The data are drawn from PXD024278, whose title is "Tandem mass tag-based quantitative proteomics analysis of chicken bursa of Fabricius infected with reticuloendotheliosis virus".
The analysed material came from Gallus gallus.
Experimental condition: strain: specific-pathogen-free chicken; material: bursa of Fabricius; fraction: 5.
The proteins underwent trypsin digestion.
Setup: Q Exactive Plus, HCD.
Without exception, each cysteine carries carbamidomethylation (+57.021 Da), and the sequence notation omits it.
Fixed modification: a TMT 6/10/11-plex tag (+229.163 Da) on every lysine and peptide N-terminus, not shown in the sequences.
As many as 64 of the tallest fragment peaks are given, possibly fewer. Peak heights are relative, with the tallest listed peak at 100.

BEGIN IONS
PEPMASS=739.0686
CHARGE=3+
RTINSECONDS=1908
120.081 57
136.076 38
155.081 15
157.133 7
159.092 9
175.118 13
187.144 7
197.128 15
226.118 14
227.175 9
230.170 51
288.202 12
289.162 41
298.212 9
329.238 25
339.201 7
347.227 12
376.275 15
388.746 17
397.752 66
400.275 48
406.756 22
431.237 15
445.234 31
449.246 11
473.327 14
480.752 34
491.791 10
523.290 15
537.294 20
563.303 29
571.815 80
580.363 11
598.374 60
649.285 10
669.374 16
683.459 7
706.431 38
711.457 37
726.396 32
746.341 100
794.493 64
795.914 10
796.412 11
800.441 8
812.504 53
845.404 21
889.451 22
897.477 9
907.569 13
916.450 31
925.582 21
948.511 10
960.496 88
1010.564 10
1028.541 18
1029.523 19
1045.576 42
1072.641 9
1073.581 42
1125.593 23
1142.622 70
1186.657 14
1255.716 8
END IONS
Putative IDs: {"VAGPN(+0.98)GYAILLAVPGTSDNR": "95%"}
Modified residues: deamidation on N5
Calculated mass: 2214.1847 Da
Mass error: -0.3 ppm
Intensity explained: 52%
Bond coverage: 14 of 19
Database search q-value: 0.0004
Protein match: RNA-binding protein 15 (RBM15, A0A8V1ABA2)
Taxon: Gallus gallus
Observed mass: 2214.184 Da
Order not shown by the fragments: G3-N5, G15-D18
Ions assigned:
136.076: imm(Y)
155.081: int. GP
175.118: y(1)
197.128: int. VP
226.118: int. AGP
227.175: int. IL
230.170: whole tag
289.162: y(2)
298.212: int. AIL
329.238: b(1)
400.275: b(2)
563.303: y(11)-NH3++
571.815: y(11)++
649.285: y(6)
669.374: b(5)
726.396: b(6)
746.341: y(7)
845.404: y(8)
889.451: b(7)
916.450: y(9)
960.496: b(8)
1029.523: y(10)
1073.581: b(9)
1125.593: y(11)-NH3
1142.622: y(11)
1186.657: b(10)
1255.716: y(12)